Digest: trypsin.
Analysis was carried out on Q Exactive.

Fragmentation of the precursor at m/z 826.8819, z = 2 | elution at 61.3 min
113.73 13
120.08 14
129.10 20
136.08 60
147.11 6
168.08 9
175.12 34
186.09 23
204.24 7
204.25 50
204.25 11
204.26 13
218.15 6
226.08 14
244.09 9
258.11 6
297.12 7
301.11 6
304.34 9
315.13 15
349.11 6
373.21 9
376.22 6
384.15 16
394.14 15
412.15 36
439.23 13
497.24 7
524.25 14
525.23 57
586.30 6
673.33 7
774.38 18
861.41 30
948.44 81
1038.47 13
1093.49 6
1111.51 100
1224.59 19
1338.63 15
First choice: QGENLYSSTSFTYR (0.99)
Mods: none; Formula: C72H105N19O26; Calculated mass: 1651.7478 Da; Precursor mass error: +0.9 ppm; Explained intensity: 74%; Observed mass: 1651.749 Da; Residues whose order the peaks leave open: Q1-G2, T12-Y13
Matched peaks: 120.08 -> Imm-F | 136.08 -> Imm-Y | 168.08 -> b2-18 | 175.12 -> y1 | 186.09 -> b2 | 226.08 -> EN-18 internal | 244.09 -> EN internal | 297.12 -> b3-18 | 301.11 -> GEN internal | 315.13 -> b3 | 412.15 -> b4-17 | 439.23 -> y3 | 524.25 -> b5-18 | 525.23 -> b5-17 | 586.30 -> y4 | 673.33 -> y5 | 774.38 -> y6 | 861.41 -> y7 | 948.44 -> y8 | 1093.49 -> y9-18 | 1111.51 -> y9 | 1224.59 -> y10 | 1338.63 -> y11